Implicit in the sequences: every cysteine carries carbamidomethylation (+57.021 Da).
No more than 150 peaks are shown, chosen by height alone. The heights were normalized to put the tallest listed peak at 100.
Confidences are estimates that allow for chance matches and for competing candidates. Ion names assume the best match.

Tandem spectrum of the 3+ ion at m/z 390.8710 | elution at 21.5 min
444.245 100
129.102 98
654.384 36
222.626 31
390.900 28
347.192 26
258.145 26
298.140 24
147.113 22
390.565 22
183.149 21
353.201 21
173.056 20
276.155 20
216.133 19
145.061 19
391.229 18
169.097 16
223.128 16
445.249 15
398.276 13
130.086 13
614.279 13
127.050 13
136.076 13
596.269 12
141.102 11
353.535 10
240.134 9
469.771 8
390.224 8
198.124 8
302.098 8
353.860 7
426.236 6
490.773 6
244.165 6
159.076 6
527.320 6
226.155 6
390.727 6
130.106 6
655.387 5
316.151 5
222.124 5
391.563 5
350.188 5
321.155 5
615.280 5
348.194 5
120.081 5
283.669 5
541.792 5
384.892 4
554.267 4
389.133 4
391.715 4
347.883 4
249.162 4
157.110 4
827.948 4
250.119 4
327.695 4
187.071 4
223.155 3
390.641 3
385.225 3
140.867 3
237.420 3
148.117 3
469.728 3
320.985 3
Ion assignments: y1 +K 147.113, y2 +E 276.155, y3 +A 347.192, y4 +P 444.245, y4^2 222.626, y6 +PI 654.384, y6^2 327.695, b2 +N[Deamidated]G 173.056, b3 +E 302.098, b4 +S 389.133, b6 +KP 614.279, y1-18 129.102, y1-17 130.086, y2-18 258.145, y4-18 426.236, y9-18^2 490.773, b6-18 596.269, a2 145.061, int(PA-28) 141.102, int(GE-28) 159.076, int(PA) 169.097, int(GE) 187.071, int(SK-18) 198.124, int(SK) 216.133, int(KP) 226.155, int(PAE) 298.140, y1-18 M+1 130.106, y1 M+1 148.117, y4^2 M+1 223.128, y3 M+1 348.194, y4 M+1 445.249, b6 M+1 615.280, y6 M+1 655.387
Putative peptide: N[Deamidated]GESKPIPAEK
Assignment confidence: 98%
Formula: C50H83N13O19 | Precursor error: -1.4 ppm | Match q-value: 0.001 | Protein's organism: Trichoplusia ni | Order not shown by the fragments: N1-G2

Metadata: Derived from Trichoplusia ni. Conditions of this sample: strain: High Five cells; material: purified recombinant human UBR4/KCMF1/CALM1 complex with copurified insect proteins; extract: HisTrap affinity and size-exclusion purification. Proteolysis was carried out with trypsin. The instrument in this experiment was Orbitrap Exploris 480; ions were fragmented by HCD.